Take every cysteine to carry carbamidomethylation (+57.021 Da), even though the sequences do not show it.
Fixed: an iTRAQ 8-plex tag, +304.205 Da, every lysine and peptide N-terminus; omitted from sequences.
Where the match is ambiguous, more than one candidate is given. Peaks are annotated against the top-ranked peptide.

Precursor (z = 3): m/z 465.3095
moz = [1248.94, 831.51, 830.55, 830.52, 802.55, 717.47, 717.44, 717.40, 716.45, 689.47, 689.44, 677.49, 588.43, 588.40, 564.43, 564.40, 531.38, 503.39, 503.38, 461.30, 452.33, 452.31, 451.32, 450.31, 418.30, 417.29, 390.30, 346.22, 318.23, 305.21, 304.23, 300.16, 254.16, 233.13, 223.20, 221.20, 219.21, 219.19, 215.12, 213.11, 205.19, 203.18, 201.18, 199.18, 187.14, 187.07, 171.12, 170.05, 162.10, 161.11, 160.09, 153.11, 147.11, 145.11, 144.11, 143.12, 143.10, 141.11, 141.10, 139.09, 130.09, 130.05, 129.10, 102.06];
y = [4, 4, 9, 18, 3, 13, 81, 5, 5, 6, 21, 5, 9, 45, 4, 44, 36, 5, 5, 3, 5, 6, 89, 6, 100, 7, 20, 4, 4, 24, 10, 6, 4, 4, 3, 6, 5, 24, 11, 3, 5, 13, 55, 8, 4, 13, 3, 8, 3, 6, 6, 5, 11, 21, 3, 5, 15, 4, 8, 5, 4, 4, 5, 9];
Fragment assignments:
  451.32 y1
  564.40 y2
  418.30 b1
  531.38 b2
  588.40 b3
  717.44 b4
  830.52 b5
  390.30 a1
  305.21 intact tag
Sequence: IIGELLK, 60%; or LLGELLK, 35%
Measured neutral mass: 1392.907 Da

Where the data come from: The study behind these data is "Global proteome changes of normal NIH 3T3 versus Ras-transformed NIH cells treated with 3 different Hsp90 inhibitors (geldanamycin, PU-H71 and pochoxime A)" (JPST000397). In terms of species, the sample is from Mus musculus. Sample details: material: cultured fibroblast cells; time: 24 h treatment; medium: DMEM with 10% fetal bovine serum; mixed in run: normal NIH-3T3 and Ras-transformed NIH-3T3 cells treated with vehicle (DMSO), geldanamycin, PU-H71 or pochoxime A. The sample was digested using trypsin. Instrument used: TripleTOF 5600.